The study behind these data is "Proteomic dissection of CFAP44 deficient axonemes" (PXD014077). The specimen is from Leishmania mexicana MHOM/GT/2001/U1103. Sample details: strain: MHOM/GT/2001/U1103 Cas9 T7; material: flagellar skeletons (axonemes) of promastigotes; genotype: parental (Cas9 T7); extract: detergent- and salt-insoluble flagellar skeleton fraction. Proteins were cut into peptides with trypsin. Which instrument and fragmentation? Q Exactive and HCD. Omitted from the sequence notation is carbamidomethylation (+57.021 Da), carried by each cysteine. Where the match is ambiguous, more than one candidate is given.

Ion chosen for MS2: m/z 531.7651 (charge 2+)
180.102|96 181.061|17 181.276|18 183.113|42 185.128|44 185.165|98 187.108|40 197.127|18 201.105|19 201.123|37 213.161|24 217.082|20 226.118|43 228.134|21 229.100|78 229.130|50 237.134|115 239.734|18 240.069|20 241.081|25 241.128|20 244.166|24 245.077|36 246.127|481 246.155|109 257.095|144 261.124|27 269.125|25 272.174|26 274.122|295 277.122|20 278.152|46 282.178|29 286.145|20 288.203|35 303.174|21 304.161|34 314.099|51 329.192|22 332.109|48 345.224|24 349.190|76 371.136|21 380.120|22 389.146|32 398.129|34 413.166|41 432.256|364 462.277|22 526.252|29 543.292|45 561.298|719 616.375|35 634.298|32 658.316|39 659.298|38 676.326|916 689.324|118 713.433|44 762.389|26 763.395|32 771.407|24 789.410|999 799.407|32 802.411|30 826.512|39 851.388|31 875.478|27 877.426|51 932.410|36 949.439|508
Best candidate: ICIDESVAR
Chance of being right: 0.99
Modifications: only the fixed ones | Elemental formula: C43H75N13O16S | Theoretical neutral mass: 1061.5175 Da | Precursor error: -1.8 ppm | Bond coverage: 7 of 8 | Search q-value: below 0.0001 | Source protein: Dynein heavy chain (LMXM_28_0610, E9AZM2) | Species: Leishmania mexicana
Peaks accounted for: 187.108 = int SV, 217.082 = int ES, 229.130 = y2-NH3, 245.077 = int DE, 246.127 = a2, 246.155 = y2, 274.122 = b2, 314.099 = int DES-H2O, 332.109 = int DES, 345.224 = y3, 389.146 = int CID, 432.256 = y4, 543.292 = y5-H2O, 561.298 = y5, 658.316 = y6-H2O, 659.298 = y6-NH3, 676.326 = y6, 789.410 = y7, 932.410 = y8-NH3, 949.439 = y8